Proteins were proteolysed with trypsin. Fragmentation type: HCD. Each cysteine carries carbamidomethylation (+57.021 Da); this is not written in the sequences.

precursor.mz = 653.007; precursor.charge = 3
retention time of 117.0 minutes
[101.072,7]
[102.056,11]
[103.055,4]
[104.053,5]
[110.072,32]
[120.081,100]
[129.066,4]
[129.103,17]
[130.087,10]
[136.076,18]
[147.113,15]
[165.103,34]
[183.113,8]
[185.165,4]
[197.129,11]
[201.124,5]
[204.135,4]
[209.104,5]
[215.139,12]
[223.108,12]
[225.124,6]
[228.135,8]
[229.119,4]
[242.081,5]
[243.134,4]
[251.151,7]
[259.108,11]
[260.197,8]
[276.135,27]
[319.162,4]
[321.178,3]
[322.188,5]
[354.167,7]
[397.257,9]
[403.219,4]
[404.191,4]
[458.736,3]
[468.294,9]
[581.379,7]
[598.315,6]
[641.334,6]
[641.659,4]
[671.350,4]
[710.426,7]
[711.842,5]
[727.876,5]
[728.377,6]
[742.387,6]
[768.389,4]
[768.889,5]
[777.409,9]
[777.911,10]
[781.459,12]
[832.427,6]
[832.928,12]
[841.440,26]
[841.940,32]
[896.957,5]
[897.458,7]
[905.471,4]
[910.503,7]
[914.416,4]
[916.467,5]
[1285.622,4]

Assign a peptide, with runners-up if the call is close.
FQQVREQMEAEIAHLK
Reliability: almost certain
Alternatives: none close

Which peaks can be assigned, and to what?
101.072 immonium Q; 102.056 immonium E; 104.053 immonium M; 110.072 immonium H; 120.081 immonium F; 129.103 y1-H2O; 130.087 y1-NH3; 147.113 y1; 209.104 internal AH; 215.139 internal EI-CO; 225.124 internal EI-H2O; 228.135 internal QV; 243.134 internal EI; 251.151 internal HL; 259.108 b2-NH3; 260.197 y2; 276.135 b2; 321.178 b5-H2O++; 322.188 internal IAH; 397.257 y3; 404.191 b3; 458.736 b7++; 468.294 y4; 581.379 y5; 710.426 y6; 727.876 y12++; 728.377 y12++ isotope; 777.409 y13++; 777.911 y13++ isotope; 781.459 y7; 832.427 y14-H2O++; 832.928 y14-NH3++; 841.440 y14++; 841.940 y14++ isotope; 905.471 y15++; 910.503 y8; 916.467 b7

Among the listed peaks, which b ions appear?
b2, b3 and b7.

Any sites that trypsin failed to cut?
1 missed: after R5.